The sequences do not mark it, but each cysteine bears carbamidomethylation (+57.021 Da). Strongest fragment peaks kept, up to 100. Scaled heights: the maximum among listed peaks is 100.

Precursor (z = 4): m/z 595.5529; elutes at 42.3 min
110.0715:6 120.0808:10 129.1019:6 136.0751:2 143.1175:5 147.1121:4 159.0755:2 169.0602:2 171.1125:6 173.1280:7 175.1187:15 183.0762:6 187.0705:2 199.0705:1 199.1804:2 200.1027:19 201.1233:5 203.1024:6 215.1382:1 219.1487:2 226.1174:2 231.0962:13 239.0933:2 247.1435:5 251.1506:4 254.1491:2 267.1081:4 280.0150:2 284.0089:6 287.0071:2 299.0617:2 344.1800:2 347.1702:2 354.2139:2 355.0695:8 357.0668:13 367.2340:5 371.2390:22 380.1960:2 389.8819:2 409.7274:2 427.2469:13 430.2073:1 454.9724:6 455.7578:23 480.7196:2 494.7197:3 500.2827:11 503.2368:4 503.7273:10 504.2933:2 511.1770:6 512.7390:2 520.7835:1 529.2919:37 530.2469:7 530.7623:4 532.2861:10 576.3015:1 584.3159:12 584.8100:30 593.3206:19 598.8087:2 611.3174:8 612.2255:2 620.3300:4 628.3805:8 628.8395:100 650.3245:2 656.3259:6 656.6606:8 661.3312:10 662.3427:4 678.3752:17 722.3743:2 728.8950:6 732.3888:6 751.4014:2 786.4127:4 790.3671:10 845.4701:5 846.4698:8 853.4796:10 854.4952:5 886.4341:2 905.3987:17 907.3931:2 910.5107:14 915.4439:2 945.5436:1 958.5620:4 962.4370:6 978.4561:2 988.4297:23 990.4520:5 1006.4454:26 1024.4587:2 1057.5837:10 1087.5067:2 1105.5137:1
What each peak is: 110.0715 = immonium H | 120.0808 = immonium F | 143.1175 = GL-CO internal | 159.0755 = a2 | 169.0602 = b2-H2O | 171.1125 = GL internal | 173.1280 = TV-CO internal | 175.1187 = y1 | 187.0705 = b2 | 200.1027 = AQ internal | 201.1233 = TV internal | 226.1174 = PQ internal | 251.1506 = IH internal | 267.1081 = HE internal | 347.1702 = AQF internal | 354.2139 = y3-NH3 | 371.2390 = y3 | 427.2469 = y7++ | 430.2073 = QFGP internal | 455.7578 = y8++ | 500.2827 = y4 | 503.7273 = b9-H2O++ | 511.1770 = HEQ[+0.9840]D internal | 512.7390 = b9++ | 520.7835 = y9-NH3++ | 529.2919 = y9++ | 532.2861 = b5-H2O | 584.3159 = y10-H2O++ | 584.8100 = y10-NH3++ | 593.3206 = y10++ | 620.3300 = y11-NH3++ | 628.3805 = y5 | 628.8395 = y11++ | 656.3259 = y17+++ | 656.6606 = y17+++ isotope | 661.3312 = b6-H2O | 678.3752 = y12++ | 728.8950 = y13++ | 786.4127 = y14++ | 790.3671 = b7-H2O | 853.4796 = y7 | 905.3987 = b8-H2O | 910.5107 = y8 | 915.4439 = y16++ | 1006.4454 = b9-H2O | 1024.4587 = b9 | 1057.5837 = y9 | 1105.5137 = b10-H2O
Matches:
#1 EGLIHEQ[+0.9840]DTVAQFGPQKEPVR | 99%
PTMs: deamidation on Q7 | Calculated monoisotopic mass: 2378.1866 Da | Mass error: -1.7 ppm | Explained intensity: 71% | Measured neutral mass: 2378.182 Da

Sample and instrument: The sample was obtained from Homo sapiens. Protease used: trypsin. Ions fragmented via HCD.